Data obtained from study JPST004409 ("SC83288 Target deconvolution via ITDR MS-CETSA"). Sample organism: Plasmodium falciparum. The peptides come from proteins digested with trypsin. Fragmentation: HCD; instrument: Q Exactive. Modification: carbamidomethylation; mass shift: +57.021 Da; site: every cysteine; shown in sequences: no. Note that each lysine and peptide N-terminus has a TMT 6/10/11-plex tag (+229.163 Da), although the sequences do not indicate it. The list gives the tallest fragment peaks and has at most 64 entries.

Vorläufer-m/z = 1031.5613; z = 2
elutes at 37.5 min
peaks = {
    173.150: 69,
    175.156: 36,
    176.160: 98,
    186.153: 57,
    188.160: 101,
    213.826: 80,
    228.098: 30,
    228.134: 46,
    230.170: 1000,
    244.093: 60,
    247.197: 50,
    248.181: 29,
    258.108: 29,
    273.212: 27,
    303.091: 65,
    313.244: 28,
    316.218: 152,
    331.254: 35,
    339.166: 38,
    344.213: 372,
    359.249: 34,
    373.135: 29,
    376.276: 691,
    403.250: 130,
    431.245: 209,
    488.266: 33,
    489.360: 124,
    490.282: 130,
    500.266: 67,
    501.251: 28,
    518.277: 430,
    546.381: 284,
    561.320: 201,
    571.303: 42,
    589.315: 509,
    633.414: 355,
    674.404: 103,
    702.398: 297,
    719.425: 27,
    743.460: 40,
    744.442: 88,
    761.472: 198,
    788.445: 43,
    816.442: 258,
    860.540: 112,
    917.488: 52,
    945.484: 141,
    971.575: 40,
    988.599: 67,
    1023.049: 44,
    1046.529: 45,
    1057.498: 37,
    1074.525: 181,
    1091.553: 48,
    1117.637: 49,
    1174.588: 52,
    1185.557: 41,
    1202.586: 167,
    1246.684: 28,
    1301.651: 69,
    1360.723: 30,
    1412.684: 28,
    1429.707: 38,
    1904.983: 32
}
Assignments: 376.276 [y1 +K], 489.360 [y2 +I], 546.381 [y3 +G], 633.414 [y4 +S], 761.472 [y5 +Q], 860.540 [y6 +V], 988.599 [y7 +Q], 1117.637 [y8 +E], 1246.684 [y9 +E], 1360.723 [y10 +N], 344.213 [b1 +N], 431.245 [b2 +S], 518.277 [b3 +S], 589.315 [b4 +A], 702.398 [b5 +L], 816.442 [b6 +N], 945.484 [b7 +E], 1074.525 [b8 +E], 1202.586 [b9 +Q], 1301.651 [b10 +V], 1429.707 [b11 +Q], 359.249 [y1-NH3], 743.460 [y5-H2O], 744.442 [y5-NH3], 971.575 [y7-NH3], 500.266 [b3-H2O], 501.251 [b3-NH3], 571.303 [b4-H2O], 1057.498 [b8-NH3], 1185.557 [b9-NH3], 1412.684 [b11-NH3], 316.218 [a1], 403.250 [a2], 490.282 [a3], 561.320 [a4], 674.404 [a5], 788.445 [a6], 917.488 [a7], 1046.529 [a8], 1174.588 [a9], 1023.049 [parent-NH3++], 228.134 [int. LN], 244.093 [int. NE], 258.108 [int. EQ], 373.135 [int. NEE], 230.170 [cleaved tag]
Candidate sequences:
#1 NSSALNEEQVQSGIK, probability 99%
Precursor error: -1.3 ppm | Explained intensity: 89% | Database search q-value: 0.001 | From protein: 26S protease regulatory subunit 8, putative (PF3D7_1248900, Q8I4U5) | Position in protein: 37-51 | Taxon: Plasmodium falciparum | Residues the ladder does not order: none